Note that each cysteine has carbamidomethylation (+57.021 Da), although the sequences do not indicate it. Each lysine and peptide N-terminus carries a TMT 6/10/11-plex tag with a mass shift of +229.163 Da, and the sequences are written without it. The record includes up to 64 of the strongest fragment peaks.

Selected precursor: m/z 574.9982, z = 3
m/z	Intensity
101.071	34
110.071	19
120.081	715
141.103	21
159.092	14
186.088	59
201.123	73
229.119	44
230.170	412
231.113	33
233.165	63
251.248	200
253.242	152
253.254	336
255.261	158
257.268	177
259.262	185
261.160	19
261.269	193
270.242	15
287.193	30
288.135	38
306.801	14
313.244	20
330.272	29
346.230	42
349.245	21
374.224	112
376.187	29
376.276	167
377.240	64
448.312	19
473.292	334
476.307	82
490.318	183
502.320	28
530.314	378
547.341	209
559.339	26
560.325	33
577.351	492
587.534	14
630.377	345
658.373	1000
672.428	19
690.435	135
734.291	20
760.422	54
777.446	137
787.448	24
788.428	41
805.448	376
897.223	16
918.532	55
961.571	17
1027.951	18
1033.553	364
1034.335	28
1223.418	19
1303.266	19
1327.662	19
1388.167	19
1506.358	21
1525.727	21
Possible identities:
#1 GSVGQFLDLSNK 99%
Monoisotopic mass: 1721.9718 Da | Mass error: +0.6 ppm | Cleavages seen: 11 of 11 | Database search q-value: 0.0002 | Source protein: Adenylyl cyclase-associated protein (MGAL_10B048341, A0A8B6HDD1) | Measured neutral mass: 1721.973 Da
Fragment annotation:
immonium Q 101.071
immonium F 120.081
GQ internal 186.088
LS internal 201.123
LD internal 229.119
cleaved tag 230.170
FL-CO internal 233.165
FL internal 261.160
b1 287.193
a2 346.230
b2 374.224
FLD internal 376.187
y1 376.276
b3 473.292
y2 490.318
a4 502.320
b4 530.314
y3-H2O 559.339
y3-NH3 560.325
y3 577.351
a5 630.377
b5 658.373
y4-H2O 672.428
y4 690.435
a6 777.446
y5-H2O 787.448
b6 805.448
b7 918.532
b8 1033.553

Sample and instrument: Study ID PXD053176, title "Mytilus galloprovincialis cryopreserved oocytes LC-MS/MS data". Biological source: Mytilus galloprovincialis. Sample details: material: oocytes; multiplexed conditions: seawater control, DMSO 1.5 M, ethylene glycol 1.5 M, each cryoprotectant with flash freezing or monitored slow freezing; fraction: 6. Protein digestion was performed with trypsin. Acquisition instrument: LTQ Orbitrap Elite.